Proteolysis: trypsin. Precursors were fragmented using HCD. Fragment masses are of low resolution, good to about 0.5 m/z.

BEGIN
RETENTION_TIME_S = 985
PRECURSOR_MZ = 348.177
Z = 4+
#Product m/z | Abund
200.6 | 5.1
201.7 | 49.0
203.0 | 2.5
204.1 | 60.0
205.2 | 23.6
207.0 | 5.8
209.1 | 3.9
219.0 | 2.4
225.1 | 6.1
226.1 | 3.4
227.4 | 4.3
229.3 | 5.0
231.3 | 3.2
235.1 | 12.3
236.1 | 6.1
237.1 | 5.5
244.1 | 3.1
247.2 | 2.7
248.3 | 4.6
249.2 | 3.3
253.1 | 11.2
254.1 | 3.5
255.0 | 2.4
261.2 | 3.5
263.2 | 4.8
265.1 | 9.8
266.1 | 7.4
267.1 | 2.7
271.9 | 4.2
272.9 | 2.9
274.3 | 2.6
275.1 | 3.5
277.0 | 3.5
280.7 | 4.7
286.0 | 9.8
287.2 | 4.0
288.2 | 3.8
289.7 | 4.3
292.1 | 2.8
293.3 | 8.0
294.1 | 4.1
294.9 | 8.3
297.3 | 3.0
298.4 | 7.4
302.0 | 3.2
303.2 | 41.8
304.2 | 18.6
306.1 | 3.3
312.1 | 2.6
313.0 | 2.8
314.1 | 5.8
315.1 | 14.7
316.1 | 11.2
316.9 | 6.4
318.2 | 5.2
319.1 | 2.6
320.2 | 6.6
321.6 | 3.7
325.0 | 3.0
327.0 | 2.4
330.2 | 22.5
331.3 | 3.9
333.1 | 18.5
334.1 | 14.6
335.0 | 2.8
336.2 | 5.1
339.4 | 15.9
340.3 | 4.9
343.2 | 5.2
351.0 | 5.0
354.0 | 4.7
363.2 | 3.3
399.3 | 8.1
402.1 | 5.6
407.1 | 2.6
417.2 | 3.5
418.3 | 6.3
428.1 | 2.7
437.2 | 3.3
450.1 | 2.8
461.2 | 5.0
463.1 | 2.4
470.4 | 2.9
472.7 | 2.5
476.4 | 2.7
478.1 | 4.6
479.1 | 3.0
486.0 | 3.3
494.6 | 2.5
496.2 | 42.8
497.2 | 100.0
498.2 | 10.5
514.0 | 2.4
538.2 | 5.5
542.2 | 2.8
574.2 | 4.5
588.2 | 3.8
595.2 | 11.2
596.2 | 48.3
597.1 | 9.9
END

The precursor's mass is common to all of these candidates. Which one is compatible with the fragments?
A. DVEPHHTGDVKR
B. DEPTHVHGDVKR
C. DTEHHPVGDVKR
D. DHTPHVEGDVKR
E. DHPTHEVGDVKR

D (DHTPHVEGDVKR). The matched b and y ions number 17 for A, 13 for B, 13 for C, 20 for D and 18 for E.

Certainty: strong, 90%
Annotated peaks:
* 201.7 = y3++
* 235.1 = b2-H2O+ or y6+++
* 253.1 = b2+
* 294.9 = b5++
* 303.2 = y2+